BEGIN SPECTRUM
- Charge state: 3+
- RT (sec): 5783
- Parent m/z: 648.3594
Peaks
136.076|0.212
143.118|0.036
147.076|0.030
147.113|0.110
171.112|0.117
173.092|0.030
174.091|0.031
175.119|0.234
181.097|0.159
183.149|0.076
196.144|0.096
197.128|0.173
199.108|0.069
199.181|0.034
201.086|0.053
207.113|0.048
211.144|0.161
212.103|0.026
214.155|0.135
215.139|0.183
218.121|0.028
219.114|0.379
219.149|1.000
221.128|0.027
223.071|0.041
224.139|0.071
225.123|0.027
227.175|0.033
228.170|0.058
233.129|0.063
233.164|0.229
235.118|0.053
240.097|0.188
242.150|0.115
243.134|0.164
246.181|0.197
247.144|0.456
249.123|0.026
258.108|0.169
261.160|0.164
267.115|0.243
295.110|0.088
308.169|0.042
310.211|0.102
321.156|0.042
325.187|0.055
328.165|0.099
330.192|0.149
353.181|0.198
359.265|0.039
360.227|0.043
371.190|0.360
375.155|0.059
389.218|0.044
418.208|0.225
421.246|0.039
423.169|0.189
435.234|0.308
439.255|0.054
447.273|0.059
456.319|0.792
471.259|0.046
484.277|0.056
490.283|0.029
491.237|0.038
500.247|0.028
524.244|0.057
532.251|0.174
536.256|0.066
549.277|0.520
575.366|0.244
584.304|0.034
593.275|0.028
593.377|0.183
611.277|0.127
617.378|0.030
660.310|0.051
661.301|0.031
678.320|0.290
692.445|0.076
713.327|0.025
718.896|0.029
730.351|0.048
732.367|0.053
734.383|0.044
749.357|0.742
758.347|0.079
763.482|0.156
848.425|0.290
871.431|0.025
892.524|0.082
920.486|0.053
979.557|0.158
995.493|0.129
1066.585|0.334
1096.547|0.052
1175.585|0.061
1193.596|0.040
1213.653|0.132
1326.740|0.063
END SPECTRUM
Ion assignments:
- 147.113: y1 +K
- 246.181: y2 +V
- 359.265: y3 +I
- 456.319: y4 +P
- 593.377: y5 +H
- 692.445: y6 +V
- 763.482: y7 +A
- 892.524: y8 +E
- 979.557: y9 +S
- 490.283: y9 2+
- 1066.585: y10 +S
- 1213.653: y11 +F
- 1326.740: y12 +L
- 247.144: b2 +VF
- 360.227: b3 +L
- 228.170: y2-H2O
- 718.896: y13-H2O 2+
- 471.259: b4-H2O
- 219.149: a2
- 308.169: internal AVH
- 310.211: internal PIV
- 353.181: internal LEQ-H2O
- 371.190: internal LEQ
- 389.218: internal QLF
- 447.273: internal VHPI
- 484.277: internal LEQL
Peptide call: VFLEQLFSSEAVHPIVK
Confidence in the match: 99%
Calculated mass: 1942.0564 Da
Mass error: -0.0 ppm
Taxon: Priestia megaterium
Likely interfering peptide: YMQILTPTFVAENPYR, charge 3, m/z 648.33; its peaks: y1 175.119, b2 295.110, b3 423.169, y3 435.234, b4 536.256, y4 549.277, y5 678.320, y6 749.357, y7 848.425, y8 995.493, y9 1096.547, y10 1193.596

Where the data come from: Species of origin: Priestia megaterium NBRC 15308 = ATCC 14581. Sample conditions: strain: NBRC 15308 (ATCC 14581). The protease used was trypsin. Data were collected on Q Exactive.